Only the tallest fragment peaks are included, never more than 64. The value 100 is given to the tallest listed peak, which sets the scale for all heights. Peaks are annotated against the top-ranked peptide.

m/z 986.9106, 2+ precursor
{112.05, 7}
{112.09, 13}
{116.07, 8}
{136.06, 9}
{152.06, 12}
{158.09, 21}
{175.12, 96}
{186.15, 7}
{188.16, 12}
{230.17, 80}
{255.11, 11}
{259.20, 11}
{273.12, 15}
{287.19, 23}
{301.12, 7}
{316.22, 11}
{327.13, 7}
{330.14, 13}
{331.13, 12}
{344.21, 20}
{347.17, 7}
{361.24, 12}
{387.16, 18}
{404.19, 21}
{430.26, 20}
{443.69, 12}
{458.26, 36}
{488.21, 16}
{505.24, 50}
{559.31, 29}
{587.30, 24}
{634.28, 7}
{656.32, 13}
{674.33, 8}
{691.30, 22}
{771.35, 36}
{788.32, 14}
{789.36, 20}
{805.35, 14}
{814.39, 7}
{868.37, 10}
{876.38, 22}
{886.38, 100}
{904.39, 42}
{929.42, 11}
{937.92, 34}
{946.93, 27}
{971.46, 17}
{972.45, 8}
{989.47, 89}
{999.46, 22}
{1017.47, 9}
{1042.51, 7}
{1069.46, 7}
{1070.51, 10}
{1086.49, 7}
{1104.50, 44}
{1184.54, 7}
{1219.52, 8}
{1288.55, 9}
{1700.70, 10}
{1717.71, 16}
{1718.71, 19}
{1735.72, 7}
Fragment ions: R-NH3 immonium = 112.09; y1-NH3 = 158.09; y1 = 175.12; intact tag = 230.17; a1 = 259.20; y2-NH3 = 273.12; b1 = 287.19; internal GNE = 301.12; a2 = 316.22; y3-NH3 = 330.14; internal TGGD = 331.13; b2 = 344.21; y3 = 347.17; y4-NH3 = 387.16; y4 = 404.19; a3 = 430.26; b3 = 458.26; y5-NH3 = 488.21; y5 = 505.24; a4 = 559.31; b4 = 587.30; y6 = 634.28; b5-H3PO4 = 656.32; y7 = 691.30; b6-H3PO4 = 771.35; y8-NH3 = 788.32; y8 = 805.35; y9 = 876.38; b7-H3PO4 = 886.38; precursor-H3PO4++ = 937.92; y10-H2O = 971.46; y10-NH3 = 972.45; y10 = 989.47; b8-H3PO4 = 999.46; b9-H3PO4 = 1070.51; y11-H2O = 1086.49; y11 = 1104.50; b10-H3PO4 = 1184.54; y12 = 1219.52; y13-H3PO4 = 1288.55
Peptide candidates:
  (tmt)-GGNES(ph)DDLANGETGGDR (prob. 0.99)
Precursor mass error: +2.9 ppm; Matched intensity: 78%; Bond coverage: 15 of 16; Observed mass: 1971.807 Da; Order not shown by the fragments: G15-D16

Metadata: Organism of origin: Mus musculus. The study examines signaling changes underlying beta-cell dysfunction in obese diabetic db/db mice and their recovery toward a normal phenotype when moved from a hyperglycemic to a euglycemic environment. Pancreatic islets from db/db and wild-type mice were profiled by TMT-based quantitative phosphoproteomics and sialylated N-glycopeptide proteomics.